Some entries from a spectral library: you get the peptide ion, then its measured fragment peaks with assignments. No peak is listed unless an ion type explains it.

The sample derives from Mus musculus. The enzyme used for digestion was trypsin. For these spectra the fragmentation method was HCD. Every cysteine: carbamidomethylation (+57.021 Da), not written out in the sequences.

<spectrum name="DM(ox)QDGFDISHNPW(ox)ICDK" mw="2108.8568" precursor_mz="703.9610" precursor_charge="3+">
<mz_array>101.071 110.071 120.081 129.102 130.086 133.043 147.113 199.071 262.140 263.069 320.124 327.130 339.142 391.129 422.170 435.152 535.254 586.763 682.626 700.820 719.317 737.330 802.861 816.373 834.381 860.376 915.396 915.893 948.424 1085.478 1172.514</mz_array>
<intensity_array>3908 6507 8360 10000 4273 1380 7477 3792 2475 4930 933 821 1045 683 5634 901 2734 807 789 1071 1051 684 1243 1218 7371 1876 1041 2983 2143 1128 1794</intensity_array>
<annotation>"immonium Q" "immonium H" "immonium F" "y1-H2O" "y1-NH3" "immonium C(cam)" "y1" "b2-CH4SO" "y2" "b2" "int. DGF" "b3-CH4SO" "int. SHN" "b3" "y3" "int. DGFD" "y4" "y9²⁺" "prec-CH4SO³⁺" "y11²⁺" "y5-H2O" "y5" "y13²⁺" "y6-H2O" "y6" "y14²⁺" "y15-H2O²⁺" "y15-NH3²⁺" "y7" "y8" "y9"</annotation>
</spectrum>
Probability correct: 90%

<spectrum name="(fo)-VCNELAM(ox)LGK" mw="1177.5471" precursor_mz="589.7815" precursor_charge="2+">
<mz_array>100.076 102.055 128.071 129.102 130.086 133.043 147.113 186.124 187.108 204.134 216.098 219.080 226.082 244.093 260.107 261.127 270.090 275.080 288.102 317.218 332.164 384.134 400.256 402.145 404.122 428.217 464.255 471.293 513.176 531.187 535.291 580.773 584.377 626.259 644.272 648.375 713.421 715.311 759.407 777.418 827.463 874.435 891.461</mz_array>
<intensity_array>3303 1573 2869 5454 1763 10000 3687 1153 617 6753 500 1009 866 2477 1129 495 1028 1328 4246 4377 838 1644 1357 1252 1071 656 3711 2932 2372 3237 7622 956 2783 799 881 4487 1333 740 1027 1782 2375 1603 2871</intensity_array>
<annotation>"a1" "immonium E" "b1" "y1-H2O" "y1-NH3" "immonium C(cam)" "y1" "y2-H2O" "y2-NH3" "y2" "int. NE-CO" "int. AM(ox)" "int. NE-H2O" "int. NE" "a2" "int. M(ox)L" "b2-H2O" "int. CN" "b2" "y3" "int. LAM(ox)" "b3-H2O" "y4-CH4SO" "b3" "int. CNE" "int. NELA" "y4" "y5-CH4SO" "b4-H2O" "b4" "y5" "prec-H2O²⁺" "y6-CH4SO" "b5-H2O" "b5" "y6" "y7-CH4SO" "b6" "y7-H2O" "y7" "y8-CH4SO" "y8-NH3" "y8"</annotation>
</spectrum>
Probability correct: 90%

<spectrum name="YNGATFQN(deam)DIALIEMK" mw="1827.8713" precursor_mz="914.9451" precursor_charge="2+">
<mz_array>101.071 120.081 129.102 130.086 136.076 147.113 172.072 185.128 230.114 243.109 244.092 250.119 261.087 276.134 278.113 278.153 300.156 317.124 335.135 344.157 356.220 359.120 378.177 389.145 389.185 406.172 407.195 413.239 415.182 489.209 490.191 507.220 520.280 633.363 637.262 704.400 817.488 932.515 1047.539 1157.586 1158.574 1175.597 1322.664 1406.687 1423.715 1494.751 1551.772</mz_array>
<intensity_array>917 4771 1875 847 10000 2123 1098 512 1021 982 528 765 1368 434 4004 4133 546 1198 6494 445 501 875 861 486 3069 1053 3328 514 966 640 483 506 3320 2632 614 3186 1245 1310 4941 548 1743 3899 4348 489 3582 610 1797</intensity_array>
<annotation>"immonium Q" "immonium F" "y1-H2O" "y1-NH3" "immonium Y" "y1" "int. NG" "int. IA" "int. GAT" "int. NGA" "int. QN(deam)" "a2" "b2-NH3" "int. FQ" "b2" "y2" "int. DIA" "b3-H2O" "b3" "int. NGAT" "int. LIE" "int. QN(deam)D" "a4" "b4-NH3" "y3-H2O" "b4" "y3" "int. DIAL" "int. N(deam)DIA" "b5-H2O" "b5-NH3" "b5" "y4" "y5" "b6-NH3" "y6" "y7" "y8" "y9" "y10-H2O" "y10-NH3" "y10" "y11" "y12-NH3" "y12" "y13" "y14"</annotation>
</spectrum>
Probability correct: 99%